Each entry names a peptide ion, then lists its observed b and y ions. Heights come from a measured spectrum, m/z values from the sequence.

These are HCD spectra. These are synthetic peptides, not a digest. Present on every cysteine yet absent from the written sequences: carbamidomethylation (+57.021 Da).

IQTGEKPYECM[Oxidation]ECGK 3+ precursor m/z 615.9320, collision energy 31
147.113	50	y1
204.134	80	y2
242.150	370	b2
343.198	40	b3
364.165	130	y3
400.640	30	y6(2+)
493.208	60	y4
595.220	80	y9(2+)
640.243	60	y5
659.267	160	y10(2+)
723.789	30	y11(2+)
752.299	210	y12(2+)
800.274	130	y6
802.823	999	y13(2+)
850.342	30	b14(2+)
866.852	110	y14(2+)
929.316	70	y7
1092.380	50	y8
1189.432	490	y9
1317.527	20	y10

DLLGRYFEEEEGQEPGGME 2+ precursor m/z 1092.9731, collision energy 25
148.060	10	y1
229.118	10	b2
279.101	30	y2
336.122	10	y3
393.144	10	y4
490.197	999	y5
555.325	20	b5
619.239	110	y6
718.388	20	b6
783.857	10	b13(2+)
804.319	40	y8
848.378	50	b14(2+)
865.457	60	b7
922.376	10	y16(2+)
933.362	30	y9
953.926	30	b17(2+)
994.499	60	b8
1019.447	30	b18(2+)
1062.404	20	y10
1123.542	50	b9
1191.447	10	y11
1252.584	40	b10
1381.627	40	b11
1566.707	10	b13

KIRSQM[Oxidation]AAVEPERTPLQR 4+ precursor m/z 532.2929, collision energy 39
175.119	330	y1
243.163	30	b4(2+)
257.161	20	y4(2+)
303.178	50	y2
307.193	30	b5(2+)
332.858	20	y8(3+)
380.710	50	b6(2+)
385.735	140	y6(2+)
398.287	10	b3
416.229	60	b7(2+)
450.257	20	y7(2+)
451.747	60	b8(2+)
456.253	10	y12(3+)
485.319	20	b4
498.783	999	y8(2+)
501.282	20	b9(2+)
513.314	160	y4
563.304	280	y9(2+)
608.665	20	b16(3+)
612.838	609	y10(2+)
614.362	140	y5
628.995	60	y16(3+)
648.357	519	y11(2+)
666.690	240	y17(3+)
683.875	390	y12(2+)
757.393	20	y13(2+)
760.413	10	b6
831.451	10	b7
902.488	20	b8

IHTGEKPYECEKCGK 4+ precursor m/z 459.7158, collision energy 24
147.113	40	y1
204.134	20	y2
246.634	10	y4(2+)
251.150	270	b2
333.682	20	b6(2+)
352.198	40	b3
364.165	30	y3
390.835	320	y9(3+)
391.170	150	y6(2+)
433.534	40	y10(3+)
492.260	30	y4
495.555	90	y12(3+)
529.238	999	y13(3+)
537.223	70	y8(2+)
538.262	100	b5
563.917	40	b14(3+)
574.924	460	y14(3+)
585.750	450	y9(2+)
649.797	20	y10(2+)
666.357	40	b6
714.318	20	y11(2+)
742.829	20	y12(2+)
781.333	20	y6
910.376	20	y7